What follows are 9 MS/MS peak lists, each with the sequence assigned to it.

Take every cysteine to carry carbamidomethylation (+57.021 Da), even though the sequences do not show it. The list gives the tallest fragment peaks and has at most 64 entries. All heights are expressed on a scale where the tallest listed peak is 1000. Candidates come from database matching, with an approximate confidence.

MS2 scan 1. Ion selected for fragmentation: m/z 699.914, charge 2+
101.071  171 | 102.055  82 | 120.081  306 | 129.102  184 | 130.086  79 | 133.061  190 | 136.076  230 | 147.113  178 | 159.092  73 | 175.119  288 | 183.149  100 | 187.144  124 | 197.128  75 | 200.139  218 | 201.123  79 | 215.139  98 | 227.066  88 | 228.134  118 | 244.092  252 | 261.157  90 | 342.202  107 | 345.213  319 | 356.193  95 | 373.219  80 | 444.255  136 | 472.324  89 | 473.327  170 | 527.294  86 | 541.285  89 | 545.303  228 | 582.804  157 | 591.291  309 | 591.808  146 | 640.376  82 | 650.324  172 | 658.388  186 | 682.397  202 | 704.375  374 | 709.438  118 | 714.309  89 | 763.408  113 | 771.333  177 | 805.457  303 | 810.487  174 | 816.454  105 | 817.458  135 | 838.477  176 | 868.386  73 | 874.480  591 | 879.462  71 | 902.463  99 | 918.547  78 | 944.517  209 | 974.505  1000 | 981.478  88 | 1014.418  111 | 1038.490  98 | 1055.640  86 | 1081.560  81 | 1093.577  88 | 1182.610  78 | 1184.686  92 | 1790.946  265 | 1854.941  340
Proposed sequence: LTESGLNILIPTK, very likely
Protein: Uncharacterized protein LOC107794267 (LOC107794267, A0A1S4A6I1)
Peak assignments: y3 = 345.213, y1-H2O = 129.102, y1 = 147.113, a2 = 187.144, b2 = 215.139, y11 = 1184.686, y10 = 1055.640, immonium E = 102.055, y1-NH3 = 130.086, b2-H2O = 197.128

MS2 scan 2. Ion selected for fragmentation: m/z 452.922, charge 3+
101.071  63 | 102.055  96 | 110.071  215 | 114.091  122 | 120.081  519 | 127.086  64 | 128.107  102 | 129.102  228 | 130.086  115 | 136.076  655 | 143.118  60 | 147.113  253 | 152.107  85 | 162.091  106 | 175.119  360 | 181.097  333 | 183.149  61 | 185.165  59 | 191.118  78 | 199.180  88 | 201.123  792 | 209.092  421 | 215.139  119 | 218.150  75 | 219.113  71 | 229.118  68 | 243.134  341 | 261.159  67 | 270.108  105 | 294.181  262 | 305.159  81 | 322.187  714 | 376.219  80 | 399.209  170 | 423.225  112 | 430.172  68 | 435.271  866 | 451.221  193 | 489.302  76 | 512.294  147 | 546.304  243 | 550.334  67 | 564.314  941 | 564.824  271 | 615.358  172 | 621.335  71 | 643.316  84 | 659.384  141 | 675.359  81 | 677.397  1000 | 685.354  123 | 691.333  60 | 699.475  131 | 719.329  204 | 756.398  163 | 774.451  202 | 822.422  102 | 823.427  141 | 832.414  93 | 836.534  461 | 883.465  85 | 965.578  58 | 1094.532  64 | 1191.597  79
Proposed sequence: DIYEHAVVLAVK, very likely
Peak assignments: a2 = 201.123, immonium Y = 136.076, y8 = 836.534, y10++ = 564.824, y1 = 147.113, y1-H2O = 129.102, immonium H = 110.071, y7 = 699.475, y1-NH3 = 130.086, immonium E = 102.055, internal-YEH = 430.172, b2 = 229.118, y9 = 965.578

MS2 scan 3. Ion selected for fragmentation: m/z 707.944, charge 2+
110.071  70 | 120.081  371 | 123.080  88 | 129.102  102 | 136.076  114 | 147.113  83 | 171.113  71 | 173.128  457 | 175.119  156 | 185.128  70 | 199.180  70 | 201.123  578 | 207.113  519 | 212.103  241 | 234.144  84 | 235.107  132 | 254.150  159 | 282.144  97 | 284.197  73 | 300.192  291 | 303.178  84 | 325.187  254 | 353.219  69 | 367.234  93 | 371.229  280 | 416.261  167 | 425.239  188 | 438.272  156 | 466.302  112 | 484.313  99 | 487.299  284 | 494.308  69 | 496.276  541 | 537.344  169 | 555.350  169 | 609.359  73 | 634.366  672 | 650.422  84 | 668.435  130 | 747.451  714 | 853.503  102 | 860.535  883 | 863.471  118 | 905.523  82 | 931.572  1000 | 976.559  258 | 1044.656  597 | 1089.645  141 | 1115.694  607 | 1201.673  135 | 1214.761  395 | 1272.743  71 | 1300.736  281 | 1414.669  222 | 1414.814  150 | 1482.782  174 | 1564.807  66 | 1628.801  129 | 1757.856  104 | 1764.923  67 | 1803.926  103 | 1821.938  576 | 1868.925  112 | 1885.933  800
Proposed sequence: TVVALALIFAIQR, near certain
Peak assignments: y8 = 931.572, y7 = 860.535, y6 = 747.451, y5 = 634.366, y10 = 1115.694, y9 = 1044.656, b2 = 201.123, a2 = 173.128, y11 = 1214.761, immonium F = 120.081, b3 = 300.192, y4 = 487.299, b4 = 371.229, b6-H2O = 537.344, b6 = 555.350, y3 = 416.261, y1 = 175.119, b7 = 668.435, b5-H2O = 466.302, b5 = 484.313, b7-H2O = 650.422, y2 = 303.178, internal-VAL = 284.197, internal-VA = 171.113, internal-AL = 185.128, b4-H2O = 353.219

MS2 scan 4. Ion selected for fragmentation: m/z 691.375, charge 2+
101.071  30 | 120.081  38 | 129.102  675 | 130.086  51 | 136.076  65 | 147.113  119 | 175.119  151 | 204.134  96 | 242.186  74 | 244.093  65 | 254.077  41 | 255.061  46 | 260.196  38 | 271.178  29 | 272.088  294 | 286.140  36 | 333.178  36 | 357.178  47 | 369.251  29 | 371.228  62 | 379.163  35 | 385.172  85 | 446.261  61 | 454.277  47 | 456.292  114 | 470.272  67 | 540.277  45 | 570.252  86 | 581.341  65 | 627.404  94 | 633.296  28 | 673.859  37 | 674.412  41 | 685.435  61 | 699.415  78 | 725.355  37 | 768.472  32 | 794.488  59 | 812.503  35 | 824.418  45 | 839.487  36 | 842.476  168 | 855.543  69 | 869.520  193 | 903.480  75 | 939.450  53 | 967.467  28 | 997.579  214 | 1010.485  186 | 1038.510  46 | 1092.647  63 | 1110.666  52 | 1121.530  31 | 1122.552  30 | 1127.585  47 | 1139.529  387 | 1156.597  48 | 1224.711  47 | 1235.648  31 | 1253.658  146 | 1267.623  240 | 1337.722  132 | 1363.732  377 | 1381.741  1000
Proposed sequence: KPNAEPPTWTLK, very likely
Protein: SWI/SNF complex component SNF12 homolog (LOC107799431, A0A1S4AN38)
Peak assignments: precursor = 1381.741, y1-H2O = 129.102, y7 = 842.476, y11 = 1253.658, y1 = 147.113, y2-H2O = 242.186, y1-NH3 = 130.086, y10 = 1156.597, b5 = 540.277, y2 = 260.196, b11 = 1235.648, b10 = 1122.552

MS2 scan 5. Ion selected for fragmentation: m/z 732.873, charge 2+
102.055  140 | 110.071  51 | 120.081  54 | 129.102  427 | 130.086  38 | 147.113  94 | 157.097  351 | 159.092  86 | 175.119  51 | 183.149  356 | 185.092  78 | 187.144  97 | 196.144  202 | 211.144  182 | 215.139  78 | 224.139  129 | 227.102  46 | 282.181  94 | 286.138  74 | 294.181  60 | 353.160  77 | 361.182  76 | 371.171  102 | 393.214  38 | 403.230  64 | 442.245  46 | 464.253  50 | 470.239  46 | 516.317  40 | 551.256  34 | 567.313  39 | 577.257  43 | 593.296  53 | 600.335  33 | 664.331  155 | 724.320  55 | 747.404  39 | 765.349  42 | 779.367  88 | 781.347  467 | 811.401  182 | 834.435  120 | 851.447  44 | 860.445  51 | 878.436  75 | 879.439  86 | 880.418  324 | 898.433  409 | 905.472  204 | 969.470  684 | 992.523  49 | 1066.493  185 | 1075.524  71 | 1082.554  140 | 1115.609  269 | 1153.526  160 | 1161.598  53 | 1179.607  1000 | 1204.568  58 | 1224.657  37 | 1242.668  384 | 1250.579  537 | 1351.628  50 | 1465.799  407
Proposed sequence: GVEPIASFAEM[Oxidation]GIK, near certain
Peak assignments: y11 = 1179.607, y9 = 969.470, a2 = 129.102, y8 = 898.433, internal-PI-CO = 183.149, b2 = 157.097, y8-H2O = 880.418, y11-CH4SO = 1115.609, y9-CH4SO = 905.472, internal-PI = 211.144, y7 = 811.401, y6 = 664.331, immonium E = 102.055, y10 = 1082.554, y8-CH4SO = 834.435, internal-PIA = 282.181, y1 = 147.113, b3 = 286.138, immonium F = 120.081, y11-H2O = 1161.598, y5 = 593.296, y4 = 464.253, internal-EP = 227.102, y7-CH4SO = 747.404, b6 = 567.313, y1-NH3 = 130.086, y6-CH4SO = 600.335

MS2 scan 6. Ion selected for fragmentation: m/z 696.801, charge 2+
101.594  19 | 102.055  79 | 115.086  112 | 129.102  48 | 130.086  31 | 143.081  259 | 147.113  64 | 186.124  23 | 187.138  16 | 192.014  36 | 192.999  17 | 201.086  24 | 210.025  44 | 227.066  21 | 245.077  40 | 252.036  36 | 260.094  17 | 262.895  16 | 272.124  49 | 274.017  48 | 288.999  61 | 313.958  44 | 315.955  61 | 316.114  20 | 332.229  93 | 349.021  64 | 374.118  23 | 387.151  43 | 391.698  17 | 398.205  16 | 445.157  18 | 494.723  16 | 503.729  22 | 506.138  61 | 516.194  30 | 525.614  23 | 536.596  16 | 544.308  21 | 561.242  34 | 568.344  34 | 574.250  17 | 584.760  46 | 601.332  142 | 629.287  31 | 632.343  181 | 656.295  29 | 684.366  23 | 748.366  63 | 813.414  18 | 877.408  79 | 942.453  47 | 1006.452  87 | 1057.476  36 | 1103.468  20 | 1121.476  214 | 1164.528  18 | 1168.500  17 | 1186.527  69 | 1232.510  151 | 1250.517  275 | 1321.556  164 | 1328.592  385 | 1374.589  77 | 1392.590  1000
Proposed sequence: AAEDEEM[Oxidation]GPDGKK, near certain
Peak assignments: precursor = 1392.590, y11 = 1250.517, b2 = 143.081, y10 = 1121.476, y12 = 1321.556, y11-H2O = 1232.510, y6 = 601.332, a2 = 115.086, y3 = 332.229, y9 = 1006.452, immonium E = 102.055, y8 = 877.408, y11-CH4SO = 1186.527, y1 = 147.113, y7 = 748.366, b3 = 272.124, y1-H2O = 129.102, y9-CH4SO = 942.453, b4 = 387.151, internal-ED = 245.077, y10-CH4SO = 1057.476, y10++ = 561.242, y1-NH3 = 130.086, b5 = 516.194, internal-AE = 201.086, y7-CH4SO = 684.366, internal-EDE = 374.118, internal-GK = 186.124, y9++ = 503.729, internal-ED-H2O = 227.066, y5 = 544.308, y10-H2O = 1103.468, internal-AED = 316.114, y8-CH4SO = 813.414, internal-AEDE = 445.157, internal-PDGK = 398.205, y9-H2O++ = 494.723

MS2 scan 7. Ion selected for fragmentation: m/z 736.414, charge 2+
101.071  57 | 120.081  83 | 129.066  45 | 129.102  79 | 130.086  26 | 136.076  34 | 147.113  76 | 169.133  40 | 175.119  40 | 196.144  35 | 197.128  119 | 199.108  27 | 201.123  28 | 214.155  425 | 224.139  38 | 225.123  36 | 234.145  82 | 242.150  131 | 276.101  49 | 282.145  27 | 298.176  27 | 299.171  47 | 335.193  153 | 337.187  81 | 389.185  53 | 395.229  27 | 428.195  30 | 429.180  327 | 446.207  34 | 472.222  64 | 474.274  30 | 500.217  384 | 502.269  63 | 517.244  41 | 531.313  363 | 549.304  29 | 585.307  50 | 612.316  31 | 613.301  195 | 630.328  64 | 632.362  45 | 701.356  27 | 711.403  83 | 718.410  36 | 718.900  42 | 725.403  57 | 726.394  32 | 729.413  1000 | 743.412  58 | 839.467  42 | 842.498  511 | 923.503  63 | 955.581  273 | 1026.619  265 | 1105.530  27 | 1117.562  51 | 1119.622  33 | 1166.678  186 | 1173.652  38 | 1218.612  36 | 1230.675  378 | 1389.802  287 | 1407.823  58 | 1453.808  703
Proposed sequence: QIGM[Oxidation]ALLPTPVTSK, near certain
Peak assignments: y7 = 729.413, y8 = 842.498, a2 = 214.155, b5-NH3 = 500.217, y12 = 1230.675, y5 = 531.313, b4-NH3 = 429.180, y9 = 955.581, y10 = 1026.619, b6-NH3 = 613.301, y12-CH4SO = 1166.678, y3 = 335.193, b2 = 242.150, internal-PV = 197.128, y7-H2O = 711.403, y2 = 234.145, y1-H2O = 129.102, y1 = 147.113, b6 = 630.328, b9-H2O = 923.503, b7 = 743.412, b7-H2O = 725.403, a1 = 101.071, internal-IGM[Oxidation]A = 389.185, internal-GM[Oxidation]A = 276.101, b3 = 299.171, y6 = 632.362, b5 = 517.244, internal-PV-CO = 169.133, y11 = 1173.652, b2-H2O = 224.139, b2-NH3 = 225.123, b4 = 446.207, b11-H2O = 1119.622, b6-H2O = 612.316, b4-H2O = 428.195, internal-VT = 201.123, internal-PTPV = 395.229, internal-TPV = 298.176, internal-PT = 199.108, b3-NH3 = 282.145, y1-NH3 = 130.086

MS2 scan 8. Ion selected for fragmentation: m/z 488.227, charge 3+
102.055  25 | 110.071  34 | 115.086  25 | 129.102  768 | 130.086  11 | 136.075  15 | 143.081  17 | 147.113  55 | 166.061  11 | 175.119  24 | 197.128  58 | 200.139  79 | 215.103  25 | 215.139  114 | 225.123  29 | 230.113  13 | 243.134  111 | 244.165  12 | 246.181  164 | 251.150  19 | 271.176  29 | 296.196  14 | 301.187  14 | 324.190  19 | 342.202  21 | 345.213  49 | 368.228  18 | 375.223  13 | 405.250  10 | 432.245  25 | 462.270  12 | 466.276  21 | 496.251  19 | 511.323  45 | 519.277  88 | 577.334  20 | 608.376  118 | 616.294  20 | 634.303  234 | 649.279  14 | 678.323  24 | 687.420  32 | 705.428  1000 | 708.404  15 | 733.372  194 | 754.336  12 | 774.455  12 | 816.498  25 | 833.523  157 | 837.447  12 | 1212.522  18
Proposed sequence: LHPM[Oxidation]DVEEPHDK, very likely
Peak assignments: y1-H2O = 129.102, y1 = 147.113, immonium H = 110.071, immonium E = 102.055, y4 = 496.251, b2 = 251.150, y10 = 1212.522, y6 = 754.336, y1-NH3 = 130.086

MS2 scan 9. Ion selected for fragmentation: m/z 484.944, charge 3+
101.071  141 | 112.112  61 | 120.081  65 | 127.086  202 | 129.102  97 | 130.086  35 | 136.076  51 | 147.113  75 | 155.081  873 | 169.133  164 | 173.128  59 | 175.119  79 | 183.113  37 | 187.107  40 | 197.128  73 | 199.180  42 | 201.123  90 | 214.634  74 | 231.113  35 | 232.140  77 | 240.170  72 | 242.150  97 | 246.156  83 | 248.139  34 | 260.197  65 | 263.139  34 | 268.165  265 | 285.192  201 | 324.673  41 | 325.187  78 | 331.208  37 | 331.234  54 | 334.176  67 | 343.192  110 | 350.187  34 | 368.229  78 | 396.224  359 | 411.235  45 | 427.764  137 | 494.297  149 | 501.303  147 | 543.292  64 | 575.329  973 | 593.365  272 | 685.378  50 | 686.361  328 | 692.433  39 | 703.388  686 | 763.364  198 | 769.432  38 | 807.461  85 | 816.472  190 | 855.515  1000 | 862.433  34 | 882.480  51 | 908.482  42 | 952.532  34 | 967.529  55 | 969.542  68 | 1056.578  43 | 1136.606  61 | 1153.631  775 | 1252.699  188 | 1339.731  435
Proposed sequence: ISVPSDLRPLEAR, near certain
Peak assignments: y10 = 1153.631, y12 = 1339.731, y11 = 1252.699, y7++ = 427.764, b2 = 201.123, y2 = 246.156, y1 = 175.119, y8 = 969.542, y10-NH3 = 1136.606, a2 = 173.128, y9 = 1056.578, b2-H2O = 183.113

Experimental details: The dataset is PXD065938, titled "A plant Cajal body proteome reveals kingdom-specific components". organism=Nicotiana benthamiana. The digest was prepared with trypsin. Note that fragments of known charge are reported as if singly charged.